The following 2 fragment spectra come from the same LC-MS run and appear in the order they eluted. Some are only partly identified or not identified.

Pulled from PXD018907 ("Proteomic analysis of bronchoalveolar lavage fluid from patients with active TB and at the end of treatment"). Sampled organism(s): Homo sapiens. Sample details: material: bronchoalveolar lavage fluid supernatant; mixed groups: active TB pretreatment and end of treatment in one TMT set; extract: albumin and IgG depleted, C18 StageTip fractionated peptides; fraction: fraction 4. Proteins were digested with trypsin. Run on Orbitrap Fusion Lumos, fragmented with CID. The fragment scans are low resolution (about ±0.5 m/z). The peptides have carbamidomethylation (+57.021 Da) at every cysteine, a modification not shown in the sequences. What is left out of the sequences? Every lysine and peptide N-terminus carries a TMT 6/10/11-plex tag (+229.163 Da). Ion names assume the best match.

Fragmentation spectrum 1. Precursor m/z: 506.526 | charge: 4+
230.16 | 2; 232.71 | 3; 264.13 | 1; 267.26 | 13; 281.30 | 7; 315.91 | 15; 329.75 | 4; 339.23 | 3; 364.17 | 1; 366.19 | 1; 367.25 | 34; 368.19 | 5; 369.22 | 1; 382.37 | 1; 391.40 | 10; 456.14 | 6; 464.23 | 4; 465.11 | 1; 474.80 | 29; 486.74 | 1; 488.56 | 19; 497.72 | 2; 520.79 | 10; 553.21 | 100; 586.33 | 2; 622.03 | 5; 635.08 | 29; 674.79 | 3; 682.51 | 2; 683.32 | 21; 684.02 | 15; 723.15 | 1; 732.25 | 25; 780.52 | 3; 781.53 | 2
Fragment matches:
mz,ion
232.71,b2++
281.30,b3++
329.75,b4++
339.23,a1
367.25,b1
368.19,b1 M+1
391.40,y6++ or y9+++
456.14,y11+++
464.23,b2
465.11,b2 M+1
488.56,y12+++
520.79,y13+++
553.21,y14+++
622.03,b9++
635.08,y10++
683.32,y11++
732.25,y12++
780.52,y13++
First choice: HPPPPPFQN[Deamidated]QQRPPR
Reliability: likely, 80%
Also possible: HPPPPPFQ[Deamidated]NQQRPPR - long shot, 5%

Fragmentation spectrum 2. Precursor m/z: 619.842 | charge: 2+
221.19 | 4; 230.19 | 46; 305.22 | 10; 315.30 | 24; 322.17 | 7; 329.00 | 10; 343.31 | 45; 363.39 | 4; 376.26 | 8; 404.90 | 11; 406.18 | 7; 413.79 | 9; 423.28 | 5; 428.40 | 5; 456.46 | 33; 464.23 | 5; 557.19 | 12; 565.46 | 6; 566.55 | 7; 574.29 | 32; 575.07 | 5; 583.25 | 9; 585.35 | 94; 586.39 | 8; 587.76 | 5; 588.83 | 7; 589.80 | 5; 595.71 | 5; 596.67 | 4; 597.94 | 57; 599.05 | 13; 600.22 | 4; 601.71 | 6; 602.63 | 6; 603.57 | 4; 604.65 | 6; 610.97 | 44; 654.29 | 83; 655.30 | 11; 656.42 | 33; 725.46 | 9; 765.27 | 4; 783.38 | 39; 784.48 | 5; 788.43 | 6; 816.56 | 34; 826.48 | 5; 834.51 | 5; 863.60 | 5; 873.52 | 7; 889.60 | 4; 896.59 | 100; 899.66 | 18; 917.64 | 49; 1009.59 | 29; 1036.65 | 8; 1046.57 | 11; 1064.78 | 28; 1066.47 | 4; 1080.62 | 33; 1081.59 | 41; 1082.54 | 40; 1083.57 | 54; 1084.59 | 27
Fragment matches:
mz,ion
305.22,y2-NH3
315.30,a1
322.17,y2
343.31,b1
423.28,y3
428.40,a2
456.46,b2
565.46,y4-H2O
583.25,y4
585.35,b3
586.39,b3 M+1
610.97,p-H2O++
654.29,y5
655.30,y5 M+1
656.42,b4
765.27,y6-H2O
783.38,y6
784.48,y6 M+1
816.56,b5
889.60,a6
896.59,y7
899.66,b6-H2O
917.64,b6
1036.65,a7
1046.57,b7-H2O
1064.78,b7
First choice: LLEACTFR
Reliability: near certain, 99%
Intensity explained: 57% | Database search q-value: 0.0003 | Peptide ends: one end was not made by the enzyme